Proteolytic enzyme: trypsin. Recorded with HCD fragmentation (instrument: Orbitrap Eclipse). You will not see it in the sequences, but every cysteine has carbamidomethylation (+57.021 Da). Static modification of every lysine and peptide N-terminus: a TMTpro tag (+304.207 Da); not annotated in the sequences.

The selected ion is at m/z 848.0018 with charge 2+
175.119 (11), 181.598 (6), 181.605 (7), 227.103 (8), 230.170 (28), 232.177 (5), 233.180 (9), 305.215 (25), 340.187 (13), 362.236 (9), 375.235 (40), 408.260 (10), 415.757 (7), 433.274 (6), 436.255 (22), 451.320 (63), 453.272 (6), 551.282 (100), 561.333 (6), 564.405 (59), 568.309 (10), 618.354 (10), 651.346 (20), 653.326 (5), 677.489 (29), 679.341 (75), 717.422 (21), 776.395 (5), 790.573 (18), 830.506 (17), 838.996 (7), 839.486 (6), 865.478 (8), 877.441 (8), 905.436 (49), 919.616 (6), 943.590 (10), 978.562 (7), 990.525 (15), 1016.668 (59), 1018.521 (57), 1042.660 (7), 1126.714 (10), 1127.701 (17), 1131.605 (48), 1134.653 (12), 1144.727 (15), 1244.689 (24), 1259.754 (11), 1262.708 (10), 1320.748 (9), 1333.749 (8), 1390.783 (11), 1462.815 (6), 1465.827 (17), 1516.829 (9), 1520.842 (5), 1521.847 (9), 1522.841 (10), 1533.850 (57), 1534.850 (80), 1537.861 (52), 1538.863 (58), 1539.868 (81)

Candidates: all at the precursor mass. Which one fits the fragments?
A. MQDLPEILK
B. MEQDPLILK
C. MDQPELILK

C (MDQPELILK).

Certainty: 99%
Fragment ions: {"int PE": 227.103, "cleaved tag": 305.215, "int PEL": 340.187, "a1": 408.260, "b1": 436.255, "y1": 451.320, "int PELI": 453.272, "b2": 551.282, "y2": 564.405, "a3": 651.346, "y3": 677.489, "b3": 679.341, "b4": 776.395, "y4": 790.573, "prec-H2O++": 838.996, "prec-NH3++": 839.486, "a5": 877.441, "b5": 905.436, "y5": 919.616, "a6": 990.525, "y6": 1016.668, "b6": 1018.521, "y7-H2O": 1126.714, "y7-NH3": 1127.701, "b7": 1131.605, "y7": 1144.727, "b8": 1244.689, "y8": 1259.754}
Another precursor seems to contribute: GAQGVILVYDVTR [z=2] - y1 175.119, y3 375.235, b2 433.274, b3 561.333, b4 618.354, y5 653.326, b5 717.422, b6 830.506, y7 865.478, b7 943.590, y8 978.562, b8 1042.660, y10 1134.653, y11 1262.708, b10 1320.748, y12 1333.749